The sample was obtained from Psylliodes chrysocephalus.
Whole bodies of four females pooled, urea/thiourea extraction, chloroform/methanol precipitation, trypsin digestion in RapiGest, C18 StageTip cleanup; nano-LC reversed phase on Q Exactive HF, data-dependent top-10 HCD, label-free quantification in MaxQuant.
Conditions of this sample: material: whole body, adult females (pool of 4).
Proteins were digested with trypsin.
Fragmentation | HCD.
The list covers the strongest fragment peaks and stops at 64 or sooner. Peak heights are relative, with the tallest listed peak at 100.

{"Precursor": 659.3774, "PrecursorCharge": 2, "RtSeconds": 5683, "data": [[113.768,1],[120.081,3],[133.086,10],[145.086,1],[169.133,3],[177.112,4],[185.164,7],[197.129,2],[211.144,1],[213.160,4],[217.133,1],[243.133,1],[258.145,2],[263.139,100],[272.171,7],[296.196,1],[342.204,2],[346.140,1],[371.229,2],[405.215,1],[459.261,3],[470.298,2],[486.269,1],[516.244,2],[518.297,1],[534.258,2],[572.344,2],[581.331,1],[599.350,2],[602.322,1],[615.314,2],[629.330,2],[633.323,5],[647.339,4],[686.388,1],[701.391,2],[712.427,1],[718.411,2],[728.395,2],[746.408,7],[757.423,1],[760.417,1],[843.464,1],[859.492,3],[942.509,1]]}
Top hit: VIEFSGLLPVPF
Match confidence: 99%
Runners-up: -
Molecular formula: C66H100N12O16
Calculated mass: 1316.7380 Da
Intensity explained: 74%
Bond coverage: 6 of 11
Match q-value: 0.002
From protein: Alpha-methylacyl-CoA racemase (PSYICH_LOCUS3032, A0A9P0GA09)
Location: 8-19
Protein's organism: Psylliodes chrysocephalus
Precursor neutral mass: 1316.740 Da
Cleavage: one end was not made by the enzyme
Residues the ladder does not order: V1-I2, F4-G6, P9-V10, P11-F12
Interpreted peaks: 263.139: y2, 459.261: y4, 572.344: y5, 213.160: b2, 342.204: b3, 633.323: b6, 746.408: b7, 859.492: b8, 615.314: b6-H2O, 728.395: b7-H2O, 185.164: a2, 718.411: a7, 169.133: PV-CO internal, 197.129: PV internal, 211.144: LP internal, 243.133: IE internal, 258.145: SGL internal, 371.229: SGLL internal, 405.215: FSGL internal, 120.081: Imm-F